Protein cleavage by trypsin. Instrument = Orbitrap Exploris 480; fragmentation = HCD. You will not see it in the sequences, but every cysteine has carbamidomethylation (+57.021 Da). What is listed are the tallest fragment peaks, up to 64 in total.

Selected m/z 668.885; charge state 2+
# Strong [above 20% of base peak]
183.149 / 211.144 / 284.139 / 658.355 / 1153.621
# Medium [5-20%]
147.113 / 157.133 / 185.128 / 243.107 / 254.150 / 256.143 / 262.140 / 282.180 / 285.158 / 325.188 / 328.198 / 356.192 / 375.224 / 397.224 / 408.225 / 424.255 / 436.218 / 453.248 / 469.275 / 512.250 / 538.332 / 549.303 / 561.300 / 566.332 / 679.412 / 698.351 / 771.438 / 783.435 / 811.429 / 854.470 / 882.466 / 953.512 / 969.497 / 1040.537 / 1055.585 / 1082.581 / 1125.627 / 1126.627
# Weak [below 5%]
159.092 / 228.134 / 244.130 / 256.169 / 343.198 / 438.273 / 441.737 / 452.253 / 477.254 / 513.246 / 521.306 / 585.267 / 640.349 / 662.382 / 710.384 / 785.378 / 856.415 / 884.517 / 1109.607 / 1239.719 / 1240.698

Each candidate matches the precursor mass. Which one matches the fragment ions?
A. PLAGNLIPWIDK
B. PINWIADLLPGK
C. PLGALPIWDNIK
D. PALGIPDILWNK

The answer is A. The matched b and y ions number 15 for A, 5 for B, 4 for C and 4 for D.

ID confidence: 99%
Peak identities:
y1 +K	147.113
y2 +D	262.140
y3 +I	375.224
y4 +W	561.300
y5 +P	658.355
y6 +I	771.438
y7 +L	884.517
y9 +GN	1055.585
y10 +A	1126.627
y11 +L	1239.719
b2 +PL	211.144
b3 +A	282.180
b5 +GN	453.248
b6 +L	566.332
b7 +I	679.412
y2-H2O	244.130
y5-H2O	640.349
y10-NH3	1109.607
b5-NH3	436.218
b6-NH3	549.303
b7-NH3	662.382
a2	183.149
a6	538.332
internal LA-CO	157.133
internal LA	185.128
internal NL	228.134
internal AGN	243.107
internal PW-CO	256.143
internal PW	284.139
internal GNL	285.158
internal LAGN	356.192
internal IPW	397.224
internal NLIP	438.273
internal PWID	512.250
imm W	159.092